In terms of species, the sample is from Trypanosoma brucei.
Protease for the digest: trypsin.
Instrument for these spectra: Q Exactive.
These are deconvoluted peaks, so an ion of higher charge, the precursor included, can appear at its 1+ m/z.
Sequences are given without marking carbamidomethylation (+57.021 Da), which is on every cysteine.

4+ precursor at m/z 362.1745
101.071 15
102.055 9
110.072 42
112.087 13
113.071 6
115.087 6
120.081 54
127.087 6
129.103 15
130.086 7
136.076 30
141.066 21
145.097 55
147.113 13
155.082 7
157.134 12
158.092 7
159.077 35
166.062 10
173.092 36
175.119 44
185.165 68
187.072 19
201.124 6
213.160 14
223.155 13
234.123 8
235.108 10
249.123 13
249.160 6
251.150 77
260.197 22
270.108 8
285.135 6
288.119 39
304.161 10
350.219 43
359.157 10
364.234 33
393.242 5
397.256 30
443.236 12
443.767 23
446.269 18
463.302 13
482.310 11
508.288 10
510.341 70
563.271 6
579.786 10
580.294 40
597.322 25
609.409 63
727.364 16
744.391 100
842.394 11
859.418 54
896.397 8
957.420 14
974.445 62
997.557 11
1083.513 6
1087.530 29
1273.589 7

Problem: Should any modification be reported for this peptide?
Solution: No modifications to list.

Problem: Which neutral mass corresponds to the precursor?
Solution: Take the m/z, subtract 1.00728, multiply what remains by 4, and you get 1444.669 Da.

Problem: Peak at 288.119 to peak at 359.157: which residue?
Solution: The spacing of 71.038 matches alanine (A), whose residue mass is 71.037.

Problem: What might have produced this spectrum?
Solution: TADALDDFHRER
How sure: 99%

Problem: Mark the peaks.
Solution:
Imm-E: 102.055
Imm-H: 110.072
Imm-R-NH3: 112.087
Imm-F: 120.081
a(2)+: 145.097
b(2)-H2O+: 155.082
y(1)-NH3+: 158.092
internal-AD-CO: 159.077
b(2)+: 173.092
y(1)+: 175.119
internal-AD: 187.072
b(3)-H2O+: 270.108
internal-FH: 285.135
b(3)+: 288.119
y(2)+: 304.161
b(4)+: 359.157
y(3)-NH3+: 443.236
y(9)++: 579.786
y(4)-NH3+: 580.294
y(4)+: 597.322
y(5)-NH3+: 727.364
y(5)+: 744.391
y(6)-NH3+: 842.394
y(6)+: 859.418
y(7)-NH3+: 957.420
y(7)+: 974.445
y(8)+: 1087.530
y(10)+: 1273.589

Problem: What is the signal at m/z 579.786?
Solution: You are looking at y(9)++ at m/z 579.786, which corresponds to the last 9 residues (ALDDFHRER), charge 2+.

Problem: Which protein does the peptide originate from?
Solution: Acetyl-CoA carboxylase, putative (Tb08.10K10.720, Q57YR7), residues 1878 to 1889.